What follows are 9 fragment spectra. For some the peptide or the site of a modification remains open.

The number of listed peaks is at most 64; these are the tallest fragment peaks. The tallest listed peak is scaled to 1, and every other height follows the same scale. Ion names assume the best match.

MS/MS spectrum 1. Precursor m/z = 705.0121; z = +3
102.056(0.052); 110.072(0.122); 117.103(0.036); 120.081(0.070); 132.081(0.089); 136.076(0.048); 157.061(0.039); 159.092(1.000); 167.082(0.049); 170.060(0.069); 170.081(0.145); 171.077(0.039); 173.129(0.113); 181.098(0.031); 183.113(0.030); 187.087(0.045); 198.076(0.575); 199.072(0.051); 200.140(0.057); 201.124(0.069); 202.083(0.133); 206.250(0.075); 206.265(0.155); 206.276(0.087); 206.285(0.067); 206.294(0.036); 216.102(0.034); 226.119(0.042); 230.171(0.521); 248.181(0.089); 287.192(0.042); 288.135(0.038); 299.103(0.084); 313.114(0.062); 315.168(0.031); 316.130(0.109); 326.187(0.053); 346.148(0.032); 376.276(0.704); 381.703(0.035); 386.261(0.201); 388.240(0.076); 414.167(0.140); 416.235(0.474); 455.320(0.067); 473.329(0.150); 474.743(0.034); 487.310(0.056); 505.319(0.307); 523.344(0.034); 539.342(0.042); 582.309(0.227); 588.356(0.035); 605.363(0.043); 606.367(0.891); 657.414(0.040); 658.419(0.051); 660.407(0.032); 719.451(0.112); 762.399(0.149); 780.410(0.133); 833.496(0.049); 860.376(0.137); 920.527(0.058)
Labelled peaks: 376.28 [y1 +K[+229.1629]]; 505.32 [y2 +E]; 606.37 [y3 +T]; 719.45 [y4 +I]; 833.50 [y5 +N]; 920.53 [y6 +S]; 287.19 [b1 +[+229.1629]-G]; 416.24 [b2 +E]; 487.31 [y2-H2O]; 588.36 [y3-H2O]; 582.31 [b4-H3PO4]; 780.41 [b6-H3PO4]; 860.38 [b6-H2O]; 388.24 [a2]; 202.08 [SN internal]; 288.14 [TW internal]; 315.17 [SNI internal]; 316.13 [WE internal]; 102.06 [E immonium]; 159.09 [W immonium]; 230.17 [tag ion]
Possible peptides: {"[+229.1629]-GEPS[+79.9663]PTWESNITEK[+229.1629]": "almost certain, 98%"}
Modified residues: a TMT 6/10/11-plex tag on the N-terminus, phosphorylation on S4 and a TMT 6/10/11-plex tag on K14 | Mass error: -1.8 ppm | Protein: Histone-lysine N-methyltransferase SETD5 (SETD5, Q9C0A6) | Organism: Homo sapiens | Precursor neutral mass: 2112.014 Da

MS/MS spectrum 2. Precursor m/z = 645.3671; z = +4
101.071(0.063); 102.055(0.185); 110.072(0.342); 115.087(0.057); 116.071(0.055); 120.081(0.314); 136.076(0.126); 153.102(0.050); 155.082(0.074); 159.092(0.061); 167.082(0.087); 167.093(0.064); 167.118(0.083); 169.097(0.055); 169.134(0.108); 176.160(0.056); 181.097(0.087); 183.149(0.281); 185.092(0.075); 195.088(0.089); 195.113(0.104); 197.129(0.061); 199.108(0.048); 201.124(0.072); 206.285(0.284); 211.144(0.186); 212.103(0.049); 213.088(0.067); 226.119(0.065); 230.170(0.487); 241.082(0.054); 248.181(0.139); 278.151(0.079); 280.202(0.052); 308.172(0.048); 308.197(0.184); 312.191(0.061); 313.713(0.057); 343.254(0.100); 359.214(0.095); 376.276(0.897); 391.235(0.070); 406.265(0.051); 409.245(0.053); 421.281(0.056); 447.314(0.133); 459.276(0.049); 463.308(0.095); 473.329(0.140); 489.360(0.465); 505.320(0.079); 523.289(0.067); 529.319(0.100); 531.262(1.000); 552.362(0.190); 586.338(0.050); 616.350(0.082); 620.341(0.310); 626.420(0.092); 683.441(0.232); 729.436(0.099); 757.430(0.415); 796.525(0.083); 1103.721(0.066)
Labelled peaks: -
Possible peptides: not identified
Precursor neutral mass: 2577.439 Da

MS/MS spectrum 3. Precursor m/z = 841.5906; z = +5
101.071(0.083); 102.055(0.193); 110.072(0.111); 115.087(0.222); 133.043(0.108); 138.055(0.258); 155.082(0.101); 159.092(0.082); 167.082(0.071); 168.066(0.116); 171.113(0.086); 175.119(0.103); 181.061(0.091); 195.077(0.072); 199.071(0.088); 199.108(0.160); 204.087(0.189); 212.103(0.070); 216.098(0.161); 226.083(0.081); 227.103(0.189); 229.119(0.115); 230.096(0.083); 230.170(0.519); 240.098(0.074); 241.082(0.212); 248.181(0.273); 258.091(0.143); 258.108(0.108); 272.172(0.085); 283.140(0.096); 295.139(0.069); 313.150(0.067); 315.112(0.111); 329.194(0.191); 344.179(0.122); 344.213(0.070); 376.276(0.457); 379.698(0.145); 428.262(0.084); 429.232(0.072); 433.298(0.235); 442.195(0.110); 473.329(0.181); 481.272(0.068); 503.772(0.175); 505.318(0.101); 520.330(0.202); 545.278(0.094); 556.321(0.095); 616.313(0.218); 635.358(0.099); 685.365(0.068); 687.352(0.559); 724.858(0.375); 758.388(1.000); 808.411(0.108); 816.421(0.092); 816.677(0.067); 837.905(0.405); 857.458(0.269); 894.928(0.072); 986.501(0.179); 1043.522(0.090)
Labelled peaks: -
Possible peptides: no peptide assigned
Precursor neutral mass: 4202.917 Da

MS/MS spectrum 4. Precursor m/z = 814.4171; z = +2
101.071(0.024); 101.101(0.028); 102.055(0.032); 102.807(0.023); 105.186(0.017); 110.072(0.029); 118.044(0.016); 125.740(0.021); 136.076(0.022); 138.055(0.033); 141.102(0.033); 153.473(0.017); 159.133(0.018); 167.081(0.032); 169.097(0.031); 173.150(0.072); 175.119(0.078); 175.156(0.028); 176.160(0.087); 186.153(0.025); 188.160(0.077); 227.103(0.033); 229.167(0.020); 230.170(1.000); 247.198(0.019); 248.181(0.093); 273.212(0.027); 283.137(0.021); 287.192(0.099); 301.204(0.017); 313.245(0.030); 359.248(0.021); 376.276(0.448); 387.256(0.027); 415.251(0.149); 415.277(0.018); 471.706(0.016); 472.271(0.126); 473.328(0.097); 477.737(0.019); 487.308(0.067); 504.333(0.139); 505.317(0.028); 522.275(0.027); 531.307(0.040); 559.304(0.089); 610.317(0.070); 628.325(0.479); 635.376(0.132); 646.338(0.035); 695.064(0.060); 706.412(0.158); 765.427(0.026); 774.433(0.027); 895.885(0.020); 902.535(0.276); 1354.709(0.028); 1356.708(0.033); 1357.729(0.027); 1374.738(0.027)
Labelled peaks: 376.28 [y1 +K[+229.1629]]; 504.33 [y2 +Q]; 635.38 [y3 +M]; 706.41 [y4 +A]; 902.54 [y6 +PV]; 287.19 [b1 +[+229.1629]-G]; 415.25 [b2 +Q]; 472.27 [b3 +G]; 559.30 [b4 +S]; 359.25 [y1-NH3]; 487.31 [y2-NH3]; 628.33 [b5-H3PO4]; 387.26 [a2]; 531.31 [a4]; 765.43 [p-H3PO4++]; 101.07 [Q immonium]; 230.17 [tag ion]
Possible peptides: {"[+229.1629]-GQGSS[+79.9663]PVAMQK[+229.1629]": "almost certain, 99%"}
Modified residues: a TMT 6/10/11-plex tag on the N-terminus, phosphorylation on S5 and a TMT 6/10/11-plex tag on K11 | Mass error: -0.6 ppm | Protein: Vinculin (VCL, P18206) | Organism: Homo sapiens | Precursor neutral mass: 1626.820 Da

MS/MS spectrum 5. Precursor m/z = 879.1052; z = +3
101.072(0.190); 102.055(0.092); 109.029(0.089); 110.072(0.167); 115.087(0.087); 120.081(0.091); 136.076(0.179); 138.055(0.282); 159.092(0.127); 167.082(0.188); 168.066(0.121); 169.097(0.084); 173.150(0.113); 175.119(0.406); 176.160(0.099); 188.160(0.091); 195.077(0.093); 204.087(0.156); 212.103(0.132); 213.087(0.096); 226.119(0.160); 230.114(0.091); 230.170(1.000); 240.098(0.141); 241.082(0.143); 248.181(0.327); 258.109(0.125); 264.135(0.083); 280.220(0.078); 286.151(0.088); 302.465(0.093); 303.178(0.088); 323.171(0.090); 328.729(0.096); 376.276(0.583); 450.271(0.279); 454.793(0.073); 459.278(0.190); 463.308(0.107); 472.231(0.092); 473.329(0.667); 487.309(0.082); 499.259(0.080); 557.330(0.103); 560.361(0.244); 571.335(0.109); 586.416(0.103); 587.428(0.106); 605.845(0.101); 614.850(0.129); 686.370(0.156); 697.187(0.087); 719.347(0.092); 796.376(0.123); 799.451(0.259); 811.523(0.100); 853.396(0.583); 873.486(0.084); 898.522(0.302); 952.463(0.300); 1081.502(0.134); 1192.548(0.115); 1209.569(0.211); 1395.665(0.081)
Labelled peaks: 175.12 [y1 +R]; 303.18 [y2 +Q]; 796.38 [y6]; 853.40 [y7 +G]; 952.46 [y8 +V]; 1081.50 [y9 +E]; 1209.57 [y10 +Q]; 1395.67 [y12 +SV]; 587.43 [b1 +[+229.1629]-K[+229.1629]]; 499.26 [b4++ +S[+79.9663]QD]; 286.15 [y2-NH3]; 472.23 [y3-NH3]; 1192.55 [y10-NH3]; 328.73 [b2-H3PO4++]; 450.27 [b4-H3PO4++]; 571.34 [b6-H3PO4++]; 614.85 [b7-H3PO4++]; 101.07 [Q immonium]; 102.06 [E immonium]; 136.08 [Y immonium]; 159.09 [W immonium]; 230.17 [tag ion]
Possible peptides: {"[+229.1629]-K[+229.1629]S[+79.9663]QDLESVQEVGGSYWQR via the M+1 peak": "almost certain, 99%"}
Modified residues: a TMT 6/10/11-plex tag on the N-terminus, a TMT 6/10/11-plex tag on K1 and phosphorylation on S2 | Protein: HEAT repeat-containing protein 1 (HEATR1, Q9H583) | Organism: Homo sapiens | Precursor neutral mass: 2634.294 Da (M+1 peak)

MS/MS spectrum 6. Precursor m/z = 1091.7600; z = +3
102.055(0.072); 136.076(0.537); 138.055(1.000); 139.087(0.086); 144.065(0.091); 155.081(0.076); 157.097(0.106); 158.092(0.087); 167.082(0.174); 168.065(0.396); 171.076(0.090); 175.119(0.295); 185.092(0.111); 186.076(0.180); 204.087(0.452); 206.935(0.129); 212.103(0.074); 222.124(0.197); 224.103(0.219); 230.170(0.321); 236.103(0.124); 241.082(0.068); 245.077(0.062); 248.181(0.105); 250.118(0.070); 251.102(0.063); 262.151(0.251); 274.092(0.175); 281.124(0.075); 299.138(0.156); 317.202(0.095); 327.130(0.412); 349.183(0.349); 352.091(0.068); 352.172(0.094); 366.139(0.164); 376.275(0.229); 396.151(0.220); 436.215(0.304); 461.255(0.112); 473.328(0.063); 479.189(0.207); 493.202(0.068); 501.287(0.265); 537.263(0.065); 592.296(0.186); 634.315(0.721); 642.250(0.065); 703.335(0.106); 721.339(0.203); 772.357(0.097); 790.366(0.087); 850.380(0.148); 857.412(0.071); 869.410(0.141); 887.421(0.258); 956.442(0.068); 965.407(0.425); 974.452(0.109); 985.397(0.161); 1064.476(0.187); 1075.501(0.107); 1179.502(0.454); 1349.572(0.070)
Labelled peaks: -
Possible peptides: unidentified
Precursor neutral mass: 3272.258 Da

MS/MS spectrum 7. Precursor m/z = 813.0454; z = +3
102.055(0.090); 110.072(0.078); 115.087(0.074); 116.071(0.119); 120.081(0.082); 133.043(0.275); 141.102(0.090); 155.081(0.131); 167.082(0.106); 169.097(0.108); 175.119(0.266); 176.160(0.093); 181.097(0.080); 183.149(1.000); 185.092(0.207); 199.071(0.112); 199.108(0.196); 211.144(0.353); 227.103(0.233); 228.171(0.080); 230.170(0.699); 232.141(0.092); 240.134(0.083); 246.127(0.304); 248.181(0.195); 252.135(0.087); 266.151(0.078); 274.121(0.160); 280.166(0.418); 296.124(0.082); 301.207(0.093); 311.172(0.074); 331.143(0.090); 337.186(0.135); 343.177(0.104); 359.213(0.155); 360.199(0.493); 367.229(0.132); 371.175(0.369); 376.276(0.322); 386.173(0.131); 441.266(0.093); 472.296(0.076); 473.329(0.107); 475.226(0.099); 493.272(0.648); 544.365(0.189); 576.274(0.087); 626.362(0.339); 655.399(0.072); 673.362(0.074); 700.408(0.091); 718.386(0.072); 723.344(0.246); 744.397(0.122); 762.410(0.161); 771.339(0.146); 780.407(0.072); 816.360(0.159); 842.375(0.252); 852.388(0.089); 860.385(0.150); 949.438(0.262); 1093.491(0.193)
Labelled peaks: -
Possible peptides: not identified
Precursor neutral mass: 2436.114 Da

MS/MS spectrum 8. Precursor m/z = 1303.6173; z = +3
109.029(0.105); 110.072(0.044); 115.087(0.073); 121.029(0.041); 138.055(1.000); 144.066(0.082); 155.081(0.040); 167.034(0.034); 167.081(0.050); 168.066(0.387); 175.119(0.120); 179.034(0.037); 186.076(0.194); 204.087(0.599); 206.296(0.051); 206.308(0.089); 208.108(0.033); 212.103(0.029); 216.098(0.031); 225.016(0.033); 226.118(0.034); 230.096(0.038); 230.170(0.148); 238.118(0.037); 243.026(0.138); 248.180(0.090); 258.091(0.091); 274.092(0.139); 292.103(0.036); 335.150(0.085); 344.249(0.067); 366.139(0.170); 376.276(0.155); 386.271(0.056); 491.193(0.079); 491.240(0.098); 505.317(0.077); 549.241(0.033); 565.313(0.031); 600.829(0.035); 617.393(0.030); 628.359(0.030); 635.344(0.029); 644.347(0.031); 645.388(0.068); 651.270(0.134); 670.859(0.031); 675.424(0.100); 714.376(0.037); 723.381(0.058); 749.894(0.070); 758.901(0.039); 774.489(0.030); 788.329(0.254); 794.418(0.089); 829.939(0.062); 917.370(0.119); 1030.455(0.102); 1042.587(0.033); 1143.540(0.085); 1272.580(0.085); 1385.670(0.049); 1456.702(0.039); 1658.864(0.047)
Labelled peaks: -
Possible peptides: no reliable match
Precursor neutral mass: 3907.830 Da

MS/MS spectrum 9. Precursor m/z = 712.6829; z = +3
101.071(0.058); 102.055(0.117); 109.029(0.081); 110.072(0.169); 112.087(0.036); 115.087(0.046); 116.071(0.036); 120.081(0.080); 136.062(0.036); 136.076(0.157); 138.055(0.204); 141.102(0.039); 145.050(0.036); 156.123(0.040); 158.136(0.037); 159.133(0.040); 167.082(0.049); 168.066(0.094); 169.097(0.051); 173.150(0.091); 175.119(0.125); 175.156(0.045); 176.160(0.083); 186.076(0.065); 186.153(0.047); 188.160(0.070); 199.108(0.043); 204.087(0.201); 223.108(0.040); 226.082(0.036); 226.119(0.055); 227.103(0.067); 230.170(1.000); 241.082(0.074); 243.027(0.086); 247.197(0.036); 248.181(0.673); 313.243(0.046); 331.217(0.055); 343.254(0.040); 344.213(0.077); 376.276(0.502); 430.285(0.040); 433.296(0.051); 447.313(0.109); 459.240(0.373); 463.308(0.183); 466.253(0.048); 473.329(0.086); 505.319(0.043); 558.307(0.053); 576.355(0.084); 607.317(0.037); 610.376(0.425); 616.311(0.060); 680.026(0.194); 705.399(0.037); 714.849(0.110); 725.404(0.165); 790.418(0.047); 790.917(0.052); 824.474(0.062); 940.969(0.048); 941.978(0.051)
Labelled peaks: 376.28 [y1 +K[+229.1629]]; 463.31 [y2 +S]; 610.38 [y3 +F]; 725.40 [y4 +D]; 824.47 [y5 +V]; 344.21 [b1 +[+229.1629]-N]; 459.24 [b2 +D]; 558.31 [b3 +V]; 790.42 [y12-H3PO4++]; 714.85 [b11-H3PO4++]; 680.03 [p-H3PO4+++]; 102.06 [E immonium]; 112.09 [R-NH3 immonium]; 120.08 [F immonium]; 230.17 [tag ion]; 790.92 [y12-H3PO4++ M+1]
Possible peptides: {"[+229.1629]-NDVS[+79.9663]RENSTVDFSK[+229.1629]": "about even, 40%", "[+229.1629]-NDVSRENS[+79.9663]TVDFSK[+229.1629]": "about even, 40%", "[+229.1629]-NDVSRENST[+79.9663]VDFSK[+229.1629]": "less likely, 15%"}
Protein: Sodium-driven chloride bicarbonate exchanger (SLC4A10, Q6U841) | Organism: Homo sapiens | Precursor neutral mass: 2135.027 Da

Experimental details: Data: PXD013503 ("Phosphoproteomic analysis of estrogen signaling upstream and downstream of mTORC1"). Sample: Homo sapiens. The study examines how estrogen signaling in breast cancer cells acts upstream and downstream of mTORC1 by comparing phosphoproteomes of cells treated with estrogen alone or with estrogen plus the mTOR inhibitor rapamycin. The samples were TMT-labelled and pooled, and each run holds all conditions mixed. The experiment used Q Exactive as its mass spectrometer.